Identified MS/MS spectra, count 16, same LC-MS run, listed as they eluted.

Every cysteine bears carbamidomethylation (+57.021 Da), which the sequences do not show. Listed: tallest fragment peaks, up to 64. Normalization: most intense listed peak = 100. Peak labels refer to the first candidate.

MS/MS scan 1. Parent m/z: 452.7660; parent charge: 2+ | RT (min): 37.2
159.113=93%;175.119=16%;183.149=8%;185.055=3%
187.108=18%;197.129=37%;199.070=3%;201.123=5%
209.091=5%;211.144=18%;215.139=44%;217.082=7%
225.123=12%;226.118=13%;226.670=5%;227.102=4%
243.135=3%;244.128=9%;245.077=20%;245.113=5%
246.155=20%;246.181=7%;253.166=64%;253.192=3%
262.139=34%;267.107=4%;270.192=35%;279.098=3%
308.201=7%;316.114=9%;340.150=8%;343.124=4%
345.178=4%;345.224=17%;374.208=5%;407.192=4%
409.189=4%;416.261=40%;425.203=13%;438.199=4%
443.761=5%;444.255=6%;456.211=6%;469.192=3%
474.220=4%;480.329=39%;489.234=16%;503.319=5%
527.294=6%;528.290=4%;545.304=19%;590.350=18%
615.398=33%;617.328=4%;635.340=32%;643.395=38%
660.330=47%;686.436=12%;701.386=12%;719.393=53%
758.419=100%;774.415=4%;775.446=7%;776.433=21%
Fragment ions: y2 = 262.139, y3 = 425.203, y5 = 635.340, b2 = 270.192, b4 = 480.329, b5 = 643.395, b6 = 758.419, y2-H2O = 244.128, y2-NH3 = 245.113, y3-H2O = 407.192, y5-H2O = 617.328, y6-NH3 = 774.415, b2-NH3 = 253.166, a5 = 615.398, prec-H2O^2+ = 443.761, prec-NH3^2+ = 444.255, PLY internal = 374.208, PLYD internal = 489.234
First choice: LRPLYDK
Confidence in the match: 95%
Modifications: none
Monoisotopic mass: 903.5178 Da
Mass error: -0.4 ppm
Explained intensity: 40%
Residues the ladder does not order: L1-R2, P3-L4
Further peaks fit a co-eluting peptide: EIDEAVAR, charge 2, m/z 451.73; its peaks: y1 = 175.119, b2 = 243.135, y2 = 246.155, y3 = 345.224, y4 = 416.261, y5 = 545.304, y6 = 660.330

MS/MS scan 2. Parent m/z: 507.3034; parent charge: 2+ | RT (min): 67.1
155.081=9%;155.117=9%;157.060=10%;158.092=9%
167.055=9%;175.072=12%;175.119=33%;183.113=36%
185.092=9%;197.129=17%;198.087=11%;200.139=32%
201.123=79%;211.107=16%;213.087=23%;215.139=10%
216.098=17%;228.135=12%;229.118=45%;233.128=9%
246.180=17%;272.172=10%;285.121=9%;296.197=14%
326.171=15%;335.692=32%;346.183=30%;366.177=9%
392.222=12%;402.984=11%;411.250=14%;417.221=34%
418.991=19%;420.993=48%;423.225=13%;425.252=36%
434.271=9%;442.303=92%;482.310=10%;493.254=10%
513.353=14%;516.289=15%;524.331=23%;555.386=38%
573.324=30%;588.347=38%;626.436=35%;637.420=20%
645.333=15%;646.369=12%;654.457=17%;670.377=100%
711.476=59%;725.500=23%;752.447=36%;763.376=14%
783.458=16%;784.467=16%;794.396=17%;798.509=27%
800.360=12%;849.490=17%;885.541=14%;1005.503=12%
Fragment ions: y2 = 246.180, y4 = 442.303, y5 = 555.386, y6 = 654.457, y7 = 711.476, y8 = 798.509, y9 = 885.541, b3 = 216.098, y9-H2O^2+ = 434.271, b3-H2O = 198.087, b4-H2O = 285.121, b10-H2O = 849.490, PVV internal = 296.197
First choice: GASSGVIPVVK
Confidence in the match: 99%
Modifications: none
Monoisotopic mass: 1012.5917 Da
Mass error: +0.5 ppm
Explained intensity: 23%
Residues the ladder does not order: G1-A2, P8-V9, V10-K11

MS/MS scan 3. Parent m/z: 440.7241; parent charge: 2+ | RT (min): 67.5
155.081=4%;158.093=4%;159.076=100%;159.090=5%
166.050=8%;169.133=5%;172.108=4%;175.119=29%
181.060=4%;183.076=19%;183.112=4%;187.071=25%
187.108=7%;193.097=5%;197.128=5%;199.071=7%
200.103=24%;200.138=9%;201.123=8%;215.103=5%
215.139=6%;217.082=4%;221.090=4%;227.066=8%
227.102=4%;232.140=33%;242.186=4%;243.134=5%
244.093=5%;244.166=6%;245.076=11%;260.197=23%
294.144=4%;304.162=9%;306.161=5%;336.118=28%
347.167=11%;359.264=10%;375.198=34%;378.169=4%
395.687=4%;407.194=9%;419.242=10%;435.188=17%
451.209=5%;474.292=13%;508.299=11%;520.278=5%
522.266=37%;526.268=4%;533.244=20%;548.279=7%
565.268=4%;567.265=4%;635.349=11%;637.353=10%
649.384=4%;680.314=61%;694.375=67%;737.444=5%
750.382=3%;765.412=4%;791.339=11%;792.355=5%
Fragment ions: y2 = 260.197, y3 = 359.264, y4 = 474.292, y5 = 637.353, y6 = 694.375, y7 = 765.412, b2 = 187.071, b3 = 244.093, y2-H2O = 242.186, a2 = 159.076, GYD internal = 336.118, YDV internal = 378.169, GYDV internal = 435.188
First choice: DAGYDVLK
Confidence in the match: 99%
Modifications: none
Monoisotopic mass: 879.4338 Da
Mass error: -0.2 ppm
Explained intensity: 37%
Residues the ladder does not order: L7-K8

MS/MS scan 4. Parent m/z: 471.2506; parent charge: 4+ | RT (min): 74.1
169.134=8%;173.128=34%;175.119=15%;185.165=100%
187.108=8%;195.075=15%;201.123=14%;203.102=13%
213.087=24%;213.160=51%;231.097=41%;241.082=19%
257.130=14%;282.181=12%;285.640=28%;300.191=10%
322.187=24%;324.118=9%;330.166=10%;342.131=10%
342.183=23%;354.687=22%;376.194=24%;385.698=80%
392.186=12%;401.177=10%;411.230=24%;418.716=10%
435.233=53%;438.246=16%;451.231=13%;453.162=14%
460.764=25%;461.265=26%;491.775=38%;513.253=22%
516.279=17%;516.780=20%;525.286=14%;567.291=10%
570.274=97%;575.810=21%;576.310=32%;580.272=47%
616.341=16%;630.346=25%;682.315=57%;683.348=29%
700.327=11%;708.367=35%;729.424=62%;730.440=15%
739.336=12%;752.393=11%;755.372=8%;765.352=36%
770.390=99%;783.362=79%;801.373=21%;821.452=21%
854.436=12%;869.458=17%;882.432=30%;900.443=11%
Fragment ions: y1 = 175.119, y3 = 376.194, y4 = 513.253, y4^2+ = 257.130, y5 = 570.274, y5^2+ = 285.640, y6^2+ = 342.183, y7 = 770.390, y7^2+ = 385.698, y8 = 869.458, y8^2+ = 435.233, y9^2+ = 491.775, b6 = 700.327, b7 = 801.373, b8 = 900.443, b16^2+ = 854.436, b4-H2O = 438.246, b5-H2O = 567.291, b6-H2O = 682.315, b7-H2O = 783.362, b7-H2O^2+ = 392.186, b8-H2O = 882.432, TV-CO internal = 173.128, VL-CO internal = 185.165, VS internal = 187.108, TV internal = 201.123, VL internal = 213.160, LVS-H2O internal = 282.181, LVS internal = 300.191, RED internal = 401.177
First choice: EAVREDTVLVSIGHSNR
Confidence in the match: 99%
Modifications: none
Monoisotopic mass: 1880.9704 Da
Mass error: +1.5 ppm
Explained intensity: 58%
Residues the ladder does not order: E1-D6, S15-N16
Further peaks fit a co-eluting peptide: EETEVLKEEFR, charge 3, m/z 470.24; its peaks: y2 = 322.187, y3 = 451.231, y4 = 580.272, y5 = 708.367, y6 = 821.452

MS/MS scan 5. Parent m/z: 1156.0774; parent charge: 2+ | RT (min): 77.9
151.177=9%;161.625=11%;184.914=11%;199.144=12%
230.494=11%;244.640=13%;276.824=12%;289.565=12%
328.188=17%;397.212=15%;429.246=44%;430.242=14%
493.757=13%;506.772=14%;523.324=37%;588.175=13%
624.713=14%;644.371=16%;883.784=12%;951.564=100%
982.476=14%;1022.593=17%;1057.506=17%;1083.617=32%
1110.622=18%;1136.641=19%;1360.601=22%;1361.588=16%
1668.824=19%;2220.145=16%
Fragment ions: y4 = 429.246, y6 = 644.371, y9 = 951.564, y10 = 1022.593, y11 = 1136.641, y16 = 1668.824, b2 = 199.144, b3 = 328.188, b13 = 1360.601, b4-H2O = 397.212, PPISK internal = 523.324
First choice: VVESVEGDTCVNAPPISKPGQK
Confidence in the match: 90%
Modifications: only the fixed ones
Monoisotopic mass: 2310.1526 Da
Mass error: -5.3 ppm
Explained intensity: 54%
Residues the ladder does not order: S4-E6, G7-V11, P14-I16, S17-K18, P19-K22

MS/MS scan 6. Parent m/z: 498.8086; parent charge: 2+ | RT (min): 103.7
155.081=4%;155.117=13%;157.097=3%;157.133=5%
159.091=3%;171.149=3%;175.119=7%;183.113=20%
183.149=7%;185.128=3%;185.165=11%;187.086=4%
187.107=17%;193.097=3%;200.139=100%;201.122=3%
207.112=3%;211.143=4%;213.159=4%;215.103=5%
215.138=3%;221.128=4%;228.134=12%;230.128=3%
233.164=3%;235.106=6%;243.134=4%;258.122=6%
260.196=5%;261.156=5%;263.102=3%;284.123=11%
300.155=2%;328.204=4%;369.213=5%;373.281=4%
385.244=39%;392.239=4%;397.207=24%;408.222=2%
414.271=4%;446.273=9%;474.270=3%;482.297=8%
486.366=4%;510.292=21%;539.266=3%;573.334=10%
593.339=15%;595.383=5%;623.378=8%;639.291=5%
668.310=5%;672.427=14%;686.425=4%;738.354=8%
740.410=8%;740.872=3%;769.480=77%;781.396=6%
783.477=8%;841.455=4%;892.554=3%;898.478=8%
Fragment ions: y2 = 260.196, y3 = 373.281, y4 = 486.366, y6 = 672.427, y7 = 769.480, y7^2+ = 385.244, b2 = 228.134, y6-NH3^2+ = 328.204, a2 = 200.139, PG internal = 155.081, LP-CO internal = 183.149, LP internal = 211.143, EL-CO internal = 215.138, EL internal = 243.134, PGE internal = 284.123, GEL internal = 300.155, LPGE internal = 397.207, PGELI internal = 510.292, PGELIL internal = 623.378
First choice: NLPGELILK
Confidence in the match: 99%
Modifications: none
Monoisotopic mass: 995.6015 Da
Mass error: +1.1 ppm
Explained intensity: 56%
Residues the ladder does not order: N1-L2, G4-E5, L8-K9

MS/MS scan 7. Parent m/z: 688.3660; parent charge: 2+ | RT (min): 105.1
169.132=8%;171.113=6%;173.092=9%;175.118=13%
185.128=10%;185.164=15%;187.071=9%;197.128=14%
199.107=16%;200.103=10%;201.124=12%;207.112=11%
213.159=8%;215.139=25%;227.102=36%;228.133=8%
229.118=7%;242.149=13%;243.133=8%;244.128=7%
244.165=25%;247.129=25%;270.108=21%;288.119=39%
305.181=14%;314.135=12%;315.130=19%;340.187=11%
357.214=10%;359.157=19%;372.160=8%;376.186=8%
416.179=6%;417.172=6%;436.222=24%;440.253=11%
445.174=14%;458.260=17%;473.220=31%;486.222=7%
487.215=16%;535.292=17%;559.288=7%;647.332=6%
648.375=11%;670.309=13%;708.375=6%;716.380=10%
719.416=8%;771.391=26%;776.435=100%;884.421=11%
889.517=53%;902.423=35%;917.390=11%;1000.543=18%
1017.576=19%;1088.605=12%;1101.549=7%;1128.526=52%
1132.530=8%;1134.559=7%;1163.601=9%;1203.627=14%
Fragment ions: y3 = 305.181, y4 = 436.222, y5 = 535.292, y6 = 648.375, y7 = 719.416, y8 = 776.435, y9 = 889.517, y10 = 1017.576, y11 = 1088.605, b2 = 173.092, b3 = 288.119, b4 = 359.157, b5 = 487.215, y10-NH3 = 1000.543, b3-H2O = 270.108, IGA internal = 242.149, DAQ internal = 315.130, TDAQ internal = 416.179
First choice: ATDAQIGALVMGTK
Confidence in the match: 99%
Modifications: none
Monoisotopic mass: 1374.7177 Da
Mass error: -0.2 ppm
Explained intensity: 40%
Residues the ladder does not order: A1-T2, G12-K14
Further peaks fit a co-eluting peptide: KDITPTDMPELD, charge 2, m/z 687.83; its peaks: b2 = 244.128, y2 = 247.129, b3 = 357.214, b4 = 458.260, y4 = 473.220, b7 = 771.391, b8 = 902.423, y8 = 917.390, b10 = 1128.526

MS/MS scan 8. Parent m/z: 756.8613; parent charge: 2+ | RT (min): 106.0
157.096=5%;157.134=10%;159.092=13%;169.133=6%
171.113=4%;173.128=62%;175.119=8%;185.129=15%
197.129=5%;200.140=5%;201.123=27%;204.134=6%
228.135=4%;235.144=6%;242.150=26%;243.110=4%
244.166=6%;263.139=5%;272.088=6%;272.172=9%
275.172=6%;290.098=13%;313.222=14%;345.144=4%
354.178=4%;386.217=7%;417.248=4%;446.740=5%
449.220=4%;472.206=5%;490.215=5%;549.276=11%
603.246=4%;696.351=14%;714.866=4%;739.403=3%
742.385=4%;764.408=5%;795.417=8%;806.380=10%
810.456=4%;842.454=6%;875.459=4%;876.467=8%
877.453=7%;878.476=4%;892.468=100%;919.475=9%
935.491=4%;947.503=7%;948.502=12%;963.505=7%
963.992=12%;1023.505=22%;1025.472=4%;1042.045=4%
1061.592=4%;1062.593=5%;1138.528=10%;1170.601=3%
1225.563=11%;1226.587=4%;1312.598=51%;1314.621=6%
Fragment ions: y1 = 175.119, y2 = 272.172, y3 = 386.217, y4 = 549.276, y5 = 696.351, y6 = 795.417, y7 = 892.468, y7^2+ = 446.740, y8 = 1023.505, y9 = 1138.528, y10 = 1225.563, y11 = 1312.598, b2 = 201.123, b5 = 490.215, b5-H2O = 472.206, b6-H2O = 603.246, a2 = 173.128, PV-CO internal = 169.133, PV internal = 197.129, SSD-H2O internal = 272.088, SSD internal = 290.098
First choice: TVSSDMPVFYNPR
Confidence in the match: 99%
Modifications: none
Monoisotopic mass: 1511.7079 Da
Mass error: +0.1 ppm
Explained intensity: 58%
Residues the ladder does not order: T1-V2
Further peaks fit a co-eluting peptide: IAGVGGQGVVTSAHIIGNAM[+15.9949]AAAGK, charge 3, m/z 756.07; its peaks: b2 = 185.129, y2 = 204.134, b3 = 242.150, y3 = 275.172, y5 = 417.248, y9 = 806.380

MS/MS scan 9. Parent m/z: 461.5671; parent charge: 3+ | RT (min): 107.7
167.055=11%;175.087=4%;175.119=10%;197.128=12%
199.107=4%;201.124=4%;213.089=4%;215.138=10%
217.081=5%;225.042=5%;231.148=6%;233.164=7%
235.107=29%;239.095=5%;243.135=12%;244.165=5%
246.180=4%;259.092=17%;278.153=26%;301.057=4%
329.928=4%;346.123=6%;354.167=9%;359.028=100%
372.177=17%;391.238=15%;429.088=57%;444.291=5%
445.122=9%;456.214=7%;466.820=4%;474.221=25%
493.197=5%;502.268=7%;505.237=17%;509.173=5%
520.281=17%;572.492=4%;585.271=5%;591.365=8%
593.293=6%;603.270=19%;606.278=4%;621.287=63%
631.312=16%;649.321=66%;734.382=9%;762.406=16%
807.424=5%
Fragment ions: y2 = 278.153, y3 = 391.238, y4 = 520.281, y5 = 649.321, y6 = 762.406, b4 = 474.221, b5 = 621.287, y4-H2O = 502.268, y5-H2O = 631.312, b2-NH3 = 199.107, a5 = 593.293, IE-CO internal = 215.138, SE internal = 217.081, IE internal = 243.135, EE internal = 259.092, SEE internal = 346.123, IEE-H2O internal = 354.167, IEE internal = 372.177
First choice: KSEEFIEELMK
Confidence in the match: 99%
Modifications: none
Monoisotopic mass: 1381.6799 Da
Mass error: -0.3 ppm
Explained intensity: 47%
Residues the ladder does not order: K1-E4, M10-K11

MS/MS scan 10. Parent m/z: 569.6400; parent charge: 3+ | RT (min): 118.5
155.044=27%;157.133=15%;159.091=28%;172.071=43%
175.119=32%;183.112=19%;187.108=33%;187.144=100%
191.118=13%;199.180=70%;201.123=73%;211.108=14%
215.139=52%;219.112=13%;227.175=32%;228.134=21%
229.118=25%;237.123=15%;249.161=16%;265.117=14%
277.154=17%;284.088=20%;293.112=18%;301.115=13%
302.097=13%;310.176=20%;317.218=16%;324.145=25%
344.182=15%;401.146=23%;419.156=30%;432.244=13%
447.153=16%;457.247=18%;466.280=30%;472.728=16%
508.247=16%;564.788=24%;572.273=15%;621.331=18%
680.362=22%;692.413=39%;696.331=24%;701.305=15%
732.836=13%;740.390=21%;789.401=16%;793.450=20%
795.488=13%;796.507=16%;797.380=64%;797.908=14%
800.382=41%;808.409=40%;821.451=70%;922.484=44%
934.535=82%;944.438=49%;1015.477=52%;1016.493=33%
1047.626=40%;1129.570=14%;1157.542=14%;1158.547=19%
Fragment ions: y1 = 175.119, y5 = 692.413, y6 = 821.451, y7 = 934.535, y8 = 1047.626, y12^2+ = 740.390, b2 = 228.134, b2-NH3 = 211.108
First choice: INDDTTLIEFELKR
Confidence in the match: 90%
Modifications: none
Monoisotopic mass: 1705.8887 Da
Mass error: +5.6 ppm
Explained intensity: 18%
Residues the ladder does not order: I1-N2, D3-T6, F10-K13
Further peaks fit a co-eluting peptide: ILWHSNGVVEDFYK, charge 3, m/z 569.62; its peaks: b2 = 227.175, y2 = 310.176, y3 = 457.247, y4 = 572.273, y6 = 800.382, b7 = 808.409, y10 = 1157.542

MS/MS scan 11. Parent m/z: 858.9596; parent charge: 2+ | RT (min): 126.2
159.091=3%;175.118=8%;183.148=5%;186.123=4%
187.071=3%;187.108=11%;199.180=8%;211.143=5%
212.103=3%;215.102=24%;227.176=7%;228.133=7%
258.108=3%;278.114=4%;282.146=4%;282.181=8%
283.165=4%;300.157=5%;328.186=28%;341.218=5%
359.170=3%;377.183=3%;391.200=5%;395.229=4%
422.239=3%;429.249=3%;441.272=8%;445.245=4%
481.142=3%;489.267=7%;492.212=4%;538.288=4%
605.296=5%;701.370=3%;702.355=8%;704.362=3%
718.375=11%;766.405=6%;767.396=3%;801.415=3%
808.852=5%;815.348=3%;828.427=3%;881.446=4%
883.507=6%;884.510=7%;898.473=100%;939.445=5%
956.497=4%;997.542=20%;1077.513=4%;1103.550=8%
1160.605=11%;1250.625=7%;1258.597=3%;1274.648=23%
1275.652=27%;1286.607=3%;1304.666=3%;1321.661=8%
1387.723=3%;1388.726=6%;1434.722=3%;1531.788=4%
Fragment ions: y4 = 422.239, y8 = 828.427, y9 = 956.497, y10 = 1103.550, y11 = 1250.625, y12 = 1321.661, y13 = 1434.722, y14 = 1531.788, y14^2+ = 766.405, b2 = 186.123, b8^2+ = 445.245, y9-NH3 = 939.445
First choice: GKPLAFFQYSGVGFAK
Confidence in the match: 90%
Modifications: none
Monoisotopic mass: 1715.9035 Da
Mass error: +0.7 ppm
Explained intensity: 12%
Residues the ladder does not order: G1-K2, Y9-V12, G13-K16

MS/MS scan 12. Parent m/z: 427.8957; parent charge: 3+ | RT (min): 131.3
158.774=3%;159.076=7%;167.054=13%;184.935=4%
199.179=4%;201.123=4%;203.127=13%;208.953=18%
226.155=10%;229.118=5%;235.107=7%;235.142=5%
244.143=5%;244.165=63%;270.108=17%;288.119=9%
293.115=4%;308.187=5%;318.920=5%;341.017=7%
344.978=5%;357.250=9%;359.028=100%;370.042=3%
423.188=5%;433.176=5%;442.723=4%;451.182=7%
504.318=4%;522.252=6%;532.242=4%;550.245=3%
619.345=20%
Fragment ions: y2 = 244.165, y3 = 357.250, y4 = 504.318, y5 = 619.345, b2 = 159.076, b3 = 288.119, b4 = 451.182, b5 = 550.245, y2-H2O = 226.155, b3-H2O = 270.108, b4-H2O = 433.176, b5-H2O = 532.242, a4 = 423.188, a5 = 522.252
First choice: GTEYVIDFLPK
Confidence in the match: 99%
Modifications: none
Monoisotopic mass: 1280.6653 Da
Mass error: +0.0 ppm
Explained intensity: 44%
Residues the ladder does not order: G1-T2, P10-K11

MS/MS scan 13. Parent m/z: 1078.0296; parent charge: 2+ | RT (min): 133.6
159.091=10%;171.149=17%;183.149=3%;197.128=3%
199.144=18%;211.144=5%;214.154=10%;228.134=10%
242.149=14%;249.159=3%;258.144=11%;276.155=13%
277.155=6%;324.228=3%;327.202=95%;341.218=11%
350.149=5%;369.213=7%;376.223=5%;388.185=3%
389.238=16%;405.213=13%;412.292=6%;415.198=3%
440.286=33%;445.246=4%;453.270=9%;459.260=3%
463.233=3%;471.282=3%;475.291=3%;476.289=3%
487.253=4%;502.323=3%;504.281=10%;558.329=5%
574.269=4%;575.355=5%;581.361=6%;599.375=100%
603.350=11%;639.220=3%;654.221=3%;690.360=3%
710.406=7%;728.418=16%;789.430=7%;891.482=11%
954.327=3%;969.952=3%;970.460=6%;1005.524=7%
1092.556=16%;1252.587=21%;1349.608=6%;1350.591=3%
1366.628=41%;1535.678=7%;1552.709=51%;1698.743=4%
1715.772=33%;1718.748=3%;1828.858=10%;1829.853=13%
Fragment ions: y2 = 276.155, y3 = 389.238, y4 = 502.323, y5 = 599.375, y6 = 728.418, y7 = 891.482, y8 = 1005.524, y9 = 1092.556, y10 = 1252.587, y11 = 1366.628, y12 = 1552.709, y13 = 1715.772, y14 = 1828.858, b2 = 199.144, b3 = 327.202, b4 = 440.286, b5 = 603.350, b6 = 789.430, y2-H2O = 258.144, y5-H2O = 581.361, y6-H2O = 710.406, y11-NH3 = 1349.608, y12-NH3 = 1535.678, y13-NH3 = 1698.743, y15-H2O^2+ = 969.952, a2 = 171.149, a4 = 412.292, a5 = 575.355, PL-CO internal = 183.149, PL internal = 211.144, QL-CO internal = 214.154, VQ internal = 228.134, QL internal = 242.149, LY-CO internal = 249.159, LY internal = 277.155, PLL internal = 324.228, VQL internal = 341.218, YW internal = 350.149, QLY internal = 405.213, EPLL internal = 453.270, LYW internal = 463.233, VQLY internal = 504.281, imm. W = 159.091, y15-H2O^2+ isotope = 970.460, y14 isotope = 1829.853
First choice: VVQLYWNCSNYEPLLEK
Confidence in the match: 99%
Modifications: only the fixed ones
Monoisotopic mass: 2154.0456 Da
Mass error: -0.4 ppm
Explained intensity: 91%
Residues the ladder does not order: E16-K17

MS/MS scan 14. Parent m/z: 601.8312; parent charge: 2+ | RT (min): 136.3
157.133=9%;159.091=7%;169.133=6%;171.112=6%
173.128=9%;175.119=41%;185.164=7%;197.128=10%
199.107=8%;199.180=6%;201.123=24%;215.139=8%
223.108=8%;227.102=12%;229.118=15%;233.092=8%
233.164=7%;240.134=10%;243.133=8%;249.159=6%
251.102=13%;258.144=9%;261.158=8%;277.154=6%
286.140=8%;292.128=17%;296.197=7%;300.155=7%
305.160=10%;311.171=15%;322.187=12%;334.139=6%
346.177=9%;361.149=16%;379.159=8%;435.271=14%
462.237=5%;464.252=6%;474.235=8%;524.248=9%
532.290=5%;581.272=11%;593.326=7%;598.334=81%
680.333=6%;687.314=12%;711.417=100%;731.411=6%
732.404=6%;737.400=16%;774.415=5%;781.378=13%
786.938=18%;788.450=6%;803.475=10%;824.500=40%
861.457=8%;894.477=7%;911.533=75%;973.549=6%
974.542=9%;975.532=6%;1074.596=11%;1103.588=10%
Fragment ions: y1 = 175.119, y2 = 322.187, y3 = 435.271, y4 = 598.334, y5 = 711.417, y6 = 824.500, y7 = 911.533, y8 = 1074.596, b3 = 292.128, b4 = 379.159, y2-NH3 = 305.160, b4-H2O = 361.149, b5-H2O = 474.235, SL-CO internal = 173.128, SL internal = 201.123, YS-CO internal = 223.108, YS-H2O internal = 233.092, LF-CO internal = 233.164, IY-CO internal = 249.159, YS internal = 251.102, LF internal = 261.158, IY internal = 277.154
First choice: GAYSLIYLFR
Confidence in the match: 99%
Modifications: none
Monoisotopic mass: 1201.6495 Da
Mass error: -1.4 ppm
Explained intensity: 59%
Residues the ladder does not order: G1-A2

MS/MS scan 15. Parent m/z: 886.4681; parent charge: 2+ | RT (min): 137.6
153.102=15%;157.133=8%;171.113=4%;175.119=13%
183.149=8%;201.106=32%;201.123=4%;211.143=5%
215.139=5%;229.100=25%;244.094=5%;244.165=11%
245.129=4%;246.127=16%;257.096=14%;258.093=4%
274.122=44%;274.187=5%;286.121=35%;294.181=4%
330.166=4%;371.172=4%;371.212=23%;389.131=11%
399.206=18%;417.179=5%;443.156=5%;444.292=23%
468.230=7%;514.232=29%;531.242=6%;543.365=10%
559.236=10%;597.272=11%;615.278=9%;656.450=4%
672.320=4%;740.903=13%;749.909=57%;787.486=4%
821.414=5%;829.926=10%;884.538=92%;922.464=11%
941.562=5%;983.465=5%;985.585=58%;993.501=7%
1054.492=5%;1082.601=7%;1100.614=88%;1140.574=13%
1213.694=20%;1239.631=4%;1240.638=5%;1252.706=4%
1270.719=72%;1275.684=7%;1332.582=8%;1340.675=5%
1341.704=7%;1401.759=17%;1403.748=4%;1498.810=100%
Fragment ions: y1 = 175.119, y2 = 274.187, y4 = 444.292, y5 = 543.365, y6 = 656.450, y7 = 787.486, y8 = 884.538, y9 = 985.585, y10 = 1100.614, y11 = 1213.694, y12 = 1270.719, y13 = 1401.759, y14 = 1498.810, y14^2+ = 749.909, y15^2+ = 829.926, b2 = 274.122, b3 = 371.172, b5 = 559.236, b6 = 672.320, y10-H2O = 1082.601, y12-H2O = 1252.706, y14-H2O^2+ = 740.903, y15-NH3^2+ = 821.414, a2 = 246.127, a5 = 531.242, GI internal = 171.113, PM-CO internal = 201.106, PM internal = 229.100, CP internal = 258.093, PMG internal = 286.121, IDT internal = 330.166, CPM internal = 389.131, PMGI internal = 399.206, MGID internal = 417.179, PMGID internal = 514.232, PMGIDT internal = 615.278
First choice: ICPMGIDTPMLVGIVR
Confidence in the match: 99%
Modifications: only the fixed ones
Monoisotopic mass: 1770.9195 Da
Mass error: +1.2 ppm
Explained intensity: 80%
Residues the ladder does not order: G13-I14
Further peaks fit a co-eluting peptide: GYPITVFAPYLESASR, charge 2, m/z 885.96; its peaks: y8 = 922.464, y9 = 993.501, y10 = 1140.574, y11 = 1239.631, y12 = 1340.675

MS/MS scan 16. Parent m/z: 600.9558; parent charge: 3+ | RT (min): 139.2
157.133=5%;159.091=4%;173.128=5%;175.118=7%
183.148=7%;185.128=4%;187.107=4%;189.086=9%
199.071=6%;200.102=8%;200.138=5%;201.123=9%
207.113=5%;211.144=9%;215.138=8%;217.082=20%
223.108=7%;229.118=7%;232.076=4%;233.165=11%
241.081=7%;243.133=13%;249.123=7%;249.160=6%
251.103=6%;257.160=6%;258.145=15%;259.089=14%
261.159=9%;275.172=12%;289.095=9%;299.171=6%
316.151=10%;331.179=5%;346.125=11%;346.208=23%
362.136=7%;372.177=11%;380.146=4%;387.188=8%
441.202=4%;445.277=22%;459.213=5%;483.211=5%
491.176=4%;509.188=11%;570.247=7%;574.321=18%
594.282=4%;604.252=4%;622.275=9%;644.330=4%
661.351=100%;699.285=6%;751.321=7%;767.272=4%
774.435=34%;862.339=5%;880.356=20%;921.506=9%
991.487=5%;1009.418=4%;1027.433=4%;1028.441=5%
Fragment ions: y2 = 275.172, y3 = 346.208, y4 = 445.277, y5 = 574.321, y6 = 661.351, y6^2+ = 331.179, y7 = 774.435, y8 = 921.506, b2 = 251.103, b3 = 380.146, b4 = 509.188, b5 = 622.275, b6 = 751.321, b7 = 880.356, b8 = 1027.433, y2-H2O = 257.160, y2-NH3 = 258.145, y6-NH3 = 644.330, b3-H2O = 362.136, b4-H2O = 491.176, b7-H2O = 862.339, b8-H2O = 1009.418, a2 = 223.108, LS-CO internal = 173.128, SE-CO internal = 189.086, SE-H2O internal = 199.071, AQ internal = 200.102, LS internal = 201.123, EL-CO internal = 215.138, SE internal = 217.082, EV internal = 229.118, FL-CO internal = 233.165, EL internal = 243.133, FL internal = 261.159, VAQ internal = 299.171, SEV internal = 316.151, SEE internal = 346.125, EEL internal = 372.177, SEVA internal = 387.188, b8 isotope = 1028.441
First choice: YSEELEEFLSEVAQK
Confidence in the match: 99%
Modifications: none
Monoisotopic mass: 1799.8465 Da
Mass error: -0.5 ppm
Explained intensity: 78%
Residues the ladder does not order: Y1-S2, Q14-K15

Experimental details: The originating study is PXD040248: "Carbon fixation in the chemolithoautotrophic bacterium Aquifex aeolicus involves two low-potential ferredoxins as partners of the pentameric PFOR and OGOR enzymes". The sample analysed here came from Aquifex aeolicus. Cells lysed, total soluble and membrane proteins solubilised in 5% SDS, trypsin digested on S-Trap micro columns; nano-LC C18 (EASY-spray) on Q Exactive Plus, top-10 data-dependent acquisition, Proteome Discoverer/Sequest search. Sample details: strain: VF5; material: cells; medium: SME mineral medium with thiosulfate under H2/CO2; time: late exponential phase; extract: total protein extract (5% SDS), S-Trap digestion. Proteolytic enzyme: trypsin. Fragmentation was done with HCD.